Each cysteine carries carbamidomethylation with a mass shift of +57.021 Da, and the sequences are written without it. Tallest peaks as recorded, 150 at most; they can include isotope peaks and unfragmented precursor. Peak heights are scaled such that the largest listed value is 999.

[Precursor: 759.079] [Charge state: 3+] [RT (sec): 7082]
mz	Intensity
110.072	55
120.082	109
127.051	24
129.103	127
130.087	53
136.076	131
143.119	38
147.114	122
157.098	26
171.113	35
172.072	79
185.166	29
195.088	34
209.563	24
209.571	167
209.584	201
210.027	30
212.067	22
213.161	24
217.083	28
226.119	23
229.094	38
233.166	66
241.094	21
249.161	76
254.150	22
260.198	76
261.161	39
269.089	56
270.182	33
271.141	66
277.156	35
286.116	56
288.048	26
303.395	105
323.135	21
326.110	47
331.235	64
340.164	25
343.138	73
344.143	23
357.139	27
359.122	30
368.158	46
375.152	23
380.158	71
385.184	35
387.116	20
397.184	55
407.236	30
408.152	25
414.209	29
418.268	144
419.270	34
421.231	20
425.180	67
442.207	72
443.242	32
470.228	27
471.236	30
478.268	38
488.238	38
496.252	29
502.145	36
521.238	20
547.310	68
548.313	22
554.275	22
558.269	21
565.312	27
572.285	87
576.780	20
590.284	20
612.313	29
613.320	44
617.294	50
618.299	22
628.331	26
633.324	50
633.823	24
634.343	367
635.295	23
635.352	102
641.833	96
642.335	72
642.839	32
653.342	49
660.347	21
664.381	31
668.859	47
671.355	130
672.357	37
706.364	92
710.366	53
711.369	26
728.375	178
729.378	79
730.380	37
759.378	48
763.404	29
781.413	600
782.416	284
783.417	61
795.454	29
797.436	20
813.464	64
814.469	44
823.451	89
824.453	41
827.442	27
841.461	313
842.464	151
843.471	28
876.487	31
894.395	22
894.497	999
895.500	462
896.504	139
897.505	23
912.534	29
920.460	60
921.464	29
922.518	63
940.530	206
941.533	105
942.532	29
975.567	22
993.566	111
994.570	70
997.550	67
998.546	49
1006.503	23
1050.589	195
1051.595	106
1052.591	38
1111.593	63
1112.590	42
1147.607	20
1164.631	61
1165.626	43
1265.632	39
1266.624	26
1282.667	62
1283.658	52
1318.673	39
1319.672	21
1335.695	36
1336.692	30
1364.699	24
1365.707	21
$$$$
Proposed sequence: LYGHTVGIVGNNGVLFSESALK, 99%
Elemental formula: C103H163N27O31
Theoretical neutral mass: 2274.2008 Da
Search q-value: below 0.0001
Source protein: Probable methylcrotonoyl-CoA carboxylase beta chain, mitochondrial (Mccc2, Q9V9A7)
Location: 377-398
Species: Drosophila melanogaster
Order not shown by the fragments: L1-Y2, G3-H4
Peak assignments: 110.072 (immonium H); 120.082 (immonium F); 129.103 (y1-H2O); 130.087 (y1-NH3); 136.076 (immonium Y); 143.119 (int GI-CO); 147.114 (y1); 157.098 (int VG); 171.113 (int GI); 172.072 (int GN); 185.166 (int IV-CO); 195.088 (int GH); 213.161 (int IV); 217.083 (int SE); 229.094 (int NN); 233.166 (int LF-CO); 249.161 (a2); 260.198 (y2); 261.161 (int LF); 270.182 (int VGI); 271.141 (int VGN); 277.156 (b2); 286.116 (int GNN); 331.235 (y3); 343.138 (int GNNG); 344.143 (int GNNG iso1); 375.152 (int SESA); 385.184 (int VGNN); 418.268 (y4); 419.270 (y4 iso1); 421.231 (b8^2); 443.242 (a4); 471.236 (b4); 547.310 (y5); 548.313 (y5 iso1); 554.275 (b5-H2O); 572.285 (b5); 613.320 (b12^2); 633.324 (b13-NH3^2); 633.823 (b13-NH3^2 iso1); 634.343 (y6); 635.352 (y6 iso1); 641.833 (b13^2); 642.335 (b13^2 iso1); 642.839 (b13^2 iso2); 653.342 (b6-H2O); 671.355 (b6); 672.357 (b6 iso1); 710.366 (b7-H2O); 711.369 (b7-H2O iso1); 728.375 (b7); 729.378 (b7 iso1); 730.380 (b7 iso2); 763.404 (y7-H2O); 781.413 (y7); 782.416 (y7 iso1); 783.417 (y7 iso2); 813.464 (a8); 814.469 (a8 iso1); 823.451 (b8-H2O); 824.453 (b8-H2O iso1); 841.461 (b8); 842.464 (b8 iso1); 843.471 (b8 iso2); 876.487 (y8-H2O); 894.497 (y8); 895.500 (y8 iso1); 896.504 (y8 iso2); 897.505 (y8 iso3); 912.534 (a9); 922.518 (b9-H2O); 940.530 (b9); 941.533 (b9 iso1); 942.532 (b9 iso2); 993.566 (y9); 994.570 (y9 iso1); 997.550 (b10); 998.546 (b10 iso1); 1050.589 (y10); 1051.595 (y10 iso1); 1052.591 (y10 iso2); 1111.593 (b11); 1112.590 (b11 iso1); 1147.607 (y11-NH3); 1164.631 (y11); 1165.626 (y11 iso1); 1265.632 (b13-NH3); 1282.667 (b13); 1318.673 (y13-NH3); 1319.672 (y13-NH3 iso1); 1335.695 (y13); 1336.692 (y13 iso1); 1364.699 (b14-NH3); 1365.707 (b14-NH3 iso1)

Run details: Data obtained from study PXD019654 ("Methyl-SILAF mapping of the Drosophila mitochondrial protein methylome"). Derived from Drosophila melanogaster. For digestion, trypsin was used. The experiment used HCD for fragmentation.